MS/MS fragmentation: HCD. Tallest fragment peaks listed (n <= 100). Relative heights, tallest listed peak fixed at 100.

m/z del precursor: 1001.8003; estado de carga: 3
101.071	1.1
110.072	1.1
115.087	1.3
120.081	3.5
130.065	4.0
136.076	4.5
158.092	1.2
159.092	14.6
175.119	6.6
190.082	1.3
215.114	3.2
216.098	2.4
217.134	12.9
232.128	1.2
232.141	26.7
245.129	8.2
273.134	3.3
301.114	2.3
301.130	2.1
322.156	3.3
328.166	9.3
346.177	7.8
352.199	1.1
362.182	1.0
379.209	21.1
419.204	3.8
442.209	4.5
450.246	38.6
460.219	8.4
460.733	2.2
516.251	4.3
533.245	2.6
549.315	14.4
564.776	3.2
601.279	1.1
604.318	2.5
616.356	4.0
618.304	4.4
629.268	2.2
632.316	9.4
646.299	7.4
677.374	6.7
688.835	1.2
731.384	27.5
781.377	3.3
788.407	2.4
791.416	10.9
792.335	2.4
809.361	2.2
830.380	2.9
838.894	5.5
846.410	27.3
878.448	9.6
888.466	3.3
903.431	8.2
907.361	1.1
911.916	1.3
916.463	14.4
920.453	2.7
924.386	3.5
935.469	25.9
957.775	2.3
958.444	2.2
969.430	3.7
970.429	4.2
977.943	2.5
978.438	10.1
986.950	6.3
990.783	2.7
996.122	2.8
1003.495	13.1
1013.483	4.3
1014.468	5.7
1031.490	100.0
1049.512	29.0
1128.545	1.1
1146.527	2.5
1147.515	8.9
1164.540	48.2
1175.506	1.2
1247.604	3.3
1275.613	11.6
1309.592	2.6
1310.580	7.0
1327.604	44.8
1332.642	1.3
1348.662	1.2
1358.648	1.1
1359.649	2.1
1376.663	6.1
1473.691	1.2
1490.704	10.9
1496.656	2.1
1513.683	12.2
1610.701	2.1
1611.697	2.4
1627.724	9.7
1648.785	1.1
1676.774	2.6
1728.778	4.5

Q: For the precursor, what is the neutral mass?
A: With 1.00728 as the proton mass, (m/z − 1.00728) × 3 = 3002.379 Da.

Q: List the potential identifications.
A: N(deam)FRNVVDGQPFTNWYDNGSNQVAFGR
Match confidence: fairly high, 90%
Other possibilities: NFRN(deam)VVDGQPFTNWYDNGSNQVAFGR [very low, 10%]
Same sequence; the site is what is uncertain.

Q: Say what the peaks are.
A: b9 1031.49; y11 1164.54; y12 1327.60; y4 450.25; y10 1049.51; b6 731.38; b7 846.41; y2 232.14; y9 935.47; y3 379.21; imm W 159.09; y5 549.32; a9 1003.50; PF-CO internal 217.13; y13 1513.68; b11 1275.61; y7 791.42; b13 1490.70; y17-NH3^2+ 978.44; y14 1627.72; y8 878.45; b5 632.32; PFT-H2O internal 328.17; y11-NH3 1147.52; PFTN internal 460.22; b8 903.43; PF internal 245.13; PFT internal 346.18; PFTNW internal 646.30; y12-NH3 1310.58; y6 677.37; y1 175.12; y17^2+ 986.95; b12 1376.66; b9-NH3 1014.47; b14^2+ 838.89; y15 1728.78; imm Y 136.08; b9^2+ 516.25; b9-H2O 1013.48; b3 419.20; b16-NH3^2+ 969.43; imm F 120.08; NW-CO internal 273.13; y2-NH3 215.11; b10^2+ 564.78; b14-NH3^2+ 830.38; p-NH3^3+ 996.12; b4 533.25; y12-H2O 1309.59; b14 1676.77; a5 604.32; b16^2+ 977.94; y11-H2O 1146.53; y14-NH3 M+1 1611.70; TN internal 216.10; DGQ internal 301.11; PFTNWY internal 809.36; NW internal 301.13; y14-NH3 1610.70; y13-NH3 1496.66; b15-NH3^2+ 911.92; b12^2+ 688.84; a12 1348.66; y1-NH3 158.09; imm Q 101.07; b12-H2O 1358.65; b10 1128.55; a14 1648.79; y3-NH3 362.18